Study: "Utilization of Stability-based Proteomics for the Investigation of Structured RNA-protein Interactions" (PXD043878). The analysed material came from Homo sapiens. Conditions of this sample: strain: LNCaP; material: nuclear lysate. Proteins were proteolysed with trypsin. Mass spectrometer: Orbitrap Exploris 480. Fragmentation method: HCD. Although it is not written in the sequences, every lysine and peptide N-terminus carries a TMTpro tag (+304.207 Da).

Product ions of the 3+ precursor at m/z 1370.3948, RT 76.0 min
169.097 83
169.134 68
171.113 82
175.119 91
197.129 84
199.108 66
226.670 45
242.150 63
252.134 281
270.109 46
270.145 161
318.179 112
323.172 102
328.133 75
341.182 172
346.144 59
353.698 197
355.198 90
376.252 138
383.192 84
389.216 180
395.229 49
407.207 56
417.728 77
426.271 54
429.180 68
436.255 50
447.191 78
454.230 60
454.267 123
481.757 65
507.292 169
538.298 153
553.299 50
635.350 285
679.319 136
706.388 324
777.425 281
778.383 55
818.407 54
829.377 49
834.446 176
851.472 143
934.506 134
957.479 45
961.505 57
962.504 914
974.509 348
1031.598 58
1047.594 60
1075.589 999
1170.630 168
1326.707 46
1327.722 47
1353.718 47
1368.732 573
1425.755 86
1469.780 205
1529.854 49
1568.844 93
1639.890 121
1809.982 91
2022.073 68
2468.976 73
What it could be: {"AMQAAGQIPATALLPTM(ox)TPDGLAVTPTPVPVVGSQMTR": "99%"}
Modifications: oxidation on M17 | Chemical formula: C173[13C]7H303N45[15N]2O55S3 | Precursor mass error: -1.7 ppm | Explained intensity: 80% | Bond coverage: 20 of 37 | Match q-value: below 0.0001 | Source protein: Splicing factor U2AF 65 kDa subunit (U2AF2, P26368) | Precursor neutral mass: 4108.163 Da | Order not shown by the fragments: P9-T18, P19-D20, G21-L22, P26-T27, P28-V29, P30-V31, G33-Q35, M36-T37
Fragment assignments:
169.097: internal-PA
169.134: internal-PV-CO
171.113: internal-GL
175.119: y1+
197.129: internal-PV
199.108: internal-PT
242.150: internal-QI
252.134: internal-PAT-H2O
270.109: internal-PDG
270.145: internal-PAT
328.133: internal-PTM(ox)-H2O
341.182: internal-PATA
346.144: internal-PTM(ox)
376.252: b1+
383.192: internal-PDGL
395.229: internal-PTPV
407.207: y3+
447.191: internal-PTM(ox)T
454.230: internal-PDGLA
454.267: internal-PATAL
507.292: b2+
553.299: internal-PDGLAV
635.350: b3+
679.319: y6+
706.388: b4+
777.425: b5+
778.383: y7+
834.446: b6+
934.506: a7+
957.479: y9-NH3+
962.504: b7+
974.509: y9+
1047.594: a8+
1075.589: b8+
1170.630: y11+
1326.707: b11-H2O+
1327.722: b11-H2O+ 13C
1368.732: y13+
1469.780: y14+
1568.844: y15+
1639.890: y16+
1809.982: y18+
2022.073: y20+